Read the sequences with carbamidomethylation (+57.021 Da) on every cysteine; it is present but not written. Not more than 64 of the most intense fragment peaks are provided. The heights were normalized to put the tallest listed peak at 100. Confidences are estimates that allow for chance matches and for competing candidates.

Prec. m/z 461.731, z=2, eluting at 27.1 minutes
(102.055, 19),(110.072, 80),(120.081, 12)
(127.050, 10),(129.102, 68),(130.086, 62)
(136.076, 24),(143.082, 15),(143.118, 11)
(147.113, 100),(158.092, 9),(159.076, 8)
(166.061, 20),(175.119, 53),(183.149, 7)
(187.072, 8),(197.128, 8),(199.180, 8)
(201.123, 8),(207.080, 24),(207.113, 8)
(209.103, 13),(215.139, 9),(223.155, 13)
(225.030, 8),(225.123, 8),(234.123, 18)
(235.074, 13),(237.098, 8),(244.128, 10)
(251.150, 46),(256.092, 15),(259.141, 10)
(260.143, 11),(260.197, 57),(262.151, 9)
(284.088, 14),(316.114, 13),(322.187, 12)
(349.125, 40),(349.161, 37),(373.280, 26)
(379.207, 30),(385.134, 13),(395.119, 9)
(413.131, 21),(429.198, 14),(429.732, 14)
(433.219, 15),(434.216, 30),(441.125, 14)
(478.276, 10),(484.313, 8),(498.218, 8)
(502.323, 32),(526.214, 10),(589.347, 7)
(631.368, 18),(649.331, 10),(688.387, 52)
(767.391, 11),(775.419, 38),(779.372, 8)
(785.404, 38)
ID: M(ox)SGEELLK
Posterior probability: 99%
PTMs: oxidation on M1
Molecular formula: C38H67N9O15S
Cleavages seen: 7 of 7
Marked peaks:
  147.113 y1
  260.197 y2
  373.280 y3
  502.323 y4
  631.368 y5
  688.387 y6
  775.419 y7
  235.074 b2
  129.102 y1-H2O
  130.086 y1-NH3
  484.313 y4-H2O
  379.207 y7-H2O^2
  207.080 a2
  429.732 precursor-CH4SO^2
  316.114 int(GEE)
  429.198 int(GEEL)
  102.055 E immonium

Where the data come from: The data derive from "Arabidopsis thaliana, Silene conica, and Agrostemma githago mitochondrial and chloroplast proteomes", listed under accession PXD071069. The sample: organism: Arabidopsis thaliana; strain: Col-0; material: purified chloroplasts from rosette leaves; time: about 9 weeks after sowing; medium: potting mix, short day (10 h light); extract: PreOmics iST lysis, S-trap tryptic digest. enzyme=trypsin. Peptides were fragmented with HCD and the spectra were recorded on Q Exactive HF.